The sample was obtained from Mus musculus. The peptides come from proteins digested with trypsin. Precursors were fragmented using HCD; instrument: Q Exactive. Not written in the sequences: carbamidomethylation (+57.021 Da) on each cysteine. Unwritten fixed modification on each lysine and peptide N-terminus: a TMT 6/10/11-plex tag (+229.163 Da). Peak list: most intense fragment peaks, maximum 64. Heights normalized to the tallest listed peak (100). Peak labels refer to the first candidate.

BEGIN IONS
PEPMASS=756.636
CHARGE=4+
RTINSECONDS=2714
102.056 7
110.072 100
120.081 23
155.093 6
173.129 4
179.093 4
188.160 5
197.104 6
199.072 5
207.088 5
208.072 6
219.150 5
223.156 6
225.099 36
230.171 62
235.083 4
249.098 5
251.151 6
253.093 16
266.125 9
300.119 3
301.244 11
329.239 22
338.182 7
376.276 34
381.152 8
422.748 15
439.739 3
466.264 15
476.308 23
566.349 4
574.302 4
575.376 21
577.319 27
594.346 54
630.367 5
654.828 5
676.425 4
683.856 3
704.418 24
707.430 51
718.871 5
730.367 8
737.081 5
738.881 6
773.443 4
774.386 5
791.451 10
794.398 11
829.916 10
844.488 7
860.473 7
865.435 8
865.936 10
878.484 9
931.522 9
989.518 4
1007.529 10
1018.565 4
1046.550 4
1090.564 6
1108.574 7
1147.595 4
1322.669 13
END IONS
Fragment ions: 102.056 imm. E, 110.072 imm. H, 120.081 imm. F, 197.104 int. SH-28, 207.088 int. SH-18, 223.156 int. HL-28, 225.099 int. SH, 230.171 intact tag, 251.151 int. HL, 253.093 int. DH, 266.125 int. HQ, 301.244 a1, 329.239 b1, 338.182 int. SHL, 376.276 y1, 381.152 int. DHQ, 422.748 y4(2+), 466.264 y5(2+), 476.308 b2, 574.302 y7(2+), 575.376 b3, 577.319 y2-17, 594.346 y2, 676.425 a4, 704.418 b4, 707.430 y3, 718.871 y10(2+), 730.367 b11(2+), 773.443 b5-18, 774.386 y11-17(2+), 791.451 b5, 794.398 b12(2+), 829.916 b13(2+), 844.488 y4, 860.473 b6-18, 865.435 b14(2+), 865.936 b14(2+) M+1, 878.484 b6, 931.522 y5, 989.518 b7-18, 1007.529 b7, 1046.550 y6, 1090.564 b8-18, 1108.574 b8, 1147.595 y7, 1322.669 b10
Match: VFVESSETVDHQAAFTDSHLW[Dioxidation]K, 0.90
Mods: dioxidation on W21; Monoisotopic mass: 3022.5078 Da; Bond coverage: 20 of 21; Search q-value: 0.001; Taxon: Mus musculus; Observed mass: 3022.515 Da